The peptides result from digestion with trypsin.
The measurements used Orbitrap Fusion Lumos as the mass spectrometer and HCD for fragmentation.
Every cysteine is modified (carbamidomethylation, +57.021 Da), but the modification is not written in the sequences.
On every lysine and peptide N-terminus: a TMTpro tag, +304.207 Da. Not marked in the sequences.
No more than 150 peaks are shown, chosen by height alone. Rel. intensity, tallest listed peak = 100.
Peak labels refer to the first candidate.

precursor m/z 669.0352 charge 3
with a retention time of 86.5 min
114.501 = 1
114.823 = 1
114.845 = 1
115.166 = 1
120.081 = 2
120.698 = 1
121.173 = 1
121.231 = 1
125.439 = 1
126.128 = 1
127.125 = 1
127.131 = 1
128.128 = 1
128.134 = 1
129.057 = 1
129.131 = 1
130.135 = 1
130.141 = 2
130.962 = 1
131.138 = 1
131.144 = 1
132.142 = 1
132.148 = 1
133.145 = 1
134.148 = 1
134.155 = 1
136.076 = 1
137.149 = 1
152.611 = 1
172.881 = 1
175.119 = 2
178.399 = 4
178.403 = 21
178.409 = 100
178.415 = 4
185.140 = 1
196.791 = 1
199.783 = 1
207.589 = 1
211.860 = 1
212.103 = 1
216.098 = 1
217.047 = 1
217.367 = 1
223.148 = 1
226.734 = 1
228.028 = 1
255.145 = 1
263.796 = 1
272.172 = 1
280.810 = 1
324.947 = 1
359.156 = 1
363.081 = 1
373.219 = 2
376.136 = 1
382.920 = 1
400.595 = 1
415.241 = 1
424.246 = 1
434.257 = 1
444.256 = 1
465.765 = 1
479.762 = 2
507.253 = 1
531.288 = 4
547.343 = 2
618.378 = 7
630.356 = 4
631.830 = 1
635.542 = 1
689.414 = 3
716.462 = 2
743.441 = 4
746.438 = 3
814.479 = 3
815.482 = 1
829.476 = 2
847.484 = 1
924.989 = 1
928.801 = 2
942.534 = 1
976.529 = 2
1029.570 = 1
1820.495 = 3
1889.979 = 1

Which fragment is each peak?
y1 +R at 175.119, y2 +P at 272.172, y3 +T at 373.219, y4 +A at 444.256, y5 +S at 531.288, y6 +V at 630.356, y7 +L at 743.441, y8 +A at 814.479, y9 +Q at 942.534, y10 +S at 1029.570, b1 +E at 434.257, b2 +L at 547.343, b3 +A at 618.378, b4 +A at 689.414, b5 +G at 746.438, b6 +T at 847.484, b7 +E at 976.529, y2-NH3 at 255.145, b6-H2O at 829.476, int AGTE at 359.156, reporter ion at 126.128, reporter ion at 127.125, reporter ion at 127.131, reporter ion at 128.128, reporter ion at 128.134, reporter ion at 129.131, reporter ion at 130.135, reporter ion at 130.141, reporter ion at 131.138, reporter ion at 131.144, reporter ion at 132.142, reporter ion at 132.148, reporter ion at 133.145, reporter ion at 134.148, reporter ion at 134.155, y8 isotope at 815.482

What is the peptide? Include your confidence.
ELAAGTESQALVSATPR
ID confidence: secure, 99%

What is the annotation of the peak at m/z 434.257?
What appears at m/z 434.257 is b1, namely the first residue (E), charge 1+.

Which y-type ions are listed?
y1, y2, y3, y4, y5, y6, y7, y8, y9 and y10.

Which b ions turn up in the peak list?
b1, b2, b3, b4, b5, b6 and b7.

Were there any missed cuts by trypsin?
Missed cleavages: none.